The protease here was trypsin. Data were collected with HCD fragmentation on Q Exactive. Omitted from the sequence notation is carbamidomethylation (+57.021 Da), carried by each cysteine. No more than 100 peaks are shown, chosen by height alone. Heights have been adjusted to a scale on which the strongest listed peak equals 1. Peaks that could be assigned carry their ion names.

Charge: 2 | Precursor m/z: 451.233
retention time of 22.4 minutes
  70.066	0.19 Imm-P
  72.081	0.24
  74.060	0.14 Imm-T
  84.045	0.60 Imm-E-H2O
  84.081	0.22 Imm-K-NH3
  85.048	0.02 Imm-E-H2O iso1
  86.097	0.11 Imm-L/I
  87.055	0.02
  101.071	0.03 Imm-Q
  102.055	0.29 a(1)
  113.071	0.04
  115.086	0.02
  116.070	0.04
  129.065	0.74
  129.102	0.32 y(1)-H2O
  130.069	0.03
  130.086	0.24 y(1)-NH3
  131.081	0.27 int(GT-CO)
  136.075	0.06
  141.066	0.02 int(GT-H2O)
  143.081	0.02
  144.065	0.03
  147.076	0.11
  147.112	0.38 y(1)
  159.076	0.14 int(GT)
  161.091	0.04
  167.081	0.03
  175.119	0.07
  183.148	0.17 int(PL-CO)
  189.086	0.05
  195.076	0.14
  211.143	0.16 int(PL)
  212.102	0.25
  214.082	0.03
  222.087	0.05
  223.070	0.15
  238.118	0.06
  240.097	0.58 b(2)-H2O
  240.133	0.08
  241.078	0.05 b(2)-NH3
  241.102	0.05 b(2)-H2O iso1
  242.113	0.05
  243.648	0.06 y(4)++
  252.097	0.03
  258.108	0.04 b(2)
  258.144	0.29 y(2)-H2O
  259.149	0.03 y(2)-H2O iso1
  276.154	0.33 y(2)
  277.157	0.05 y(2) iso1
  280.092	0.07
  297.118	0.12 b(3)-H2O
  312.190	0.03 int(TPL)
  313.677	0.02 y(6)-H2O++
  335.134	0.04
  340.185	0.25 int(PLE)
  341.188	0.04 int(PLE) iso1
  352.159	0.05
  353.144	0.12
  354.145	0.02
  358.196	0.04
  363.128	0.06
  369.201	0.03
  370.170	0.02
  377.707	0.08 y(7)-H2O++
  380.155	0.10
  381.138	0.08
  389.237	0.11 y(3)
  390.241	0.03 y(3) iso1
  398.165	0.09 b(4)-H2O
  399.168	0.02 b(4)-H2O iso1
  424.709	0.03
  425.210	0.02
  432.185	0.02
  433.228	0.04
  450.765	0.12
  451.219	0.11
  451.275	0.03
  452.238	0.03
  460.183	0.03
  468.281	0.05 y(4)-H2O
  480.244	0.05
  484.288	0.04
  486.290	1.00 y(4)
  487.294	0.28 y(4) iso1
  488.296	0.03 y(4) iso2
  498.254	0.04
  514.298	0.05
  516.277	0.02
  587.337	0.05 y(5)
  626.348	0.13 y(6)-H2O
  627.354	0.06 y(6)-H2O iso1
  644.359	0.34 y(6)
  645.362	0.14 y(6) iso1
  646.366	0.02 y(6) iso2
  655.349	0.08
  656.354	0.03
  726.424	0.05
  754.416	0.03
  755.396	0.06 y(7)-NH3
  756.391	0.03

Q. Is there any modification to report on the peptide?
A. Nope.

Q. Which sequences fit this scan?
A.
#1 EQGTPLEK	almost certain, 99%

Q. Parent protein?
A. Adenylate kinase (ADK1, P07170), residues 109 to 116.

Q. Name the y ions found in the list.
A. y1, y2, y3, y4, y5 and y6.

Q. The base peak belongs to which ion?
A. m/z 486.290, ion y(4), the last 4 residues (PLEK), charge 1+.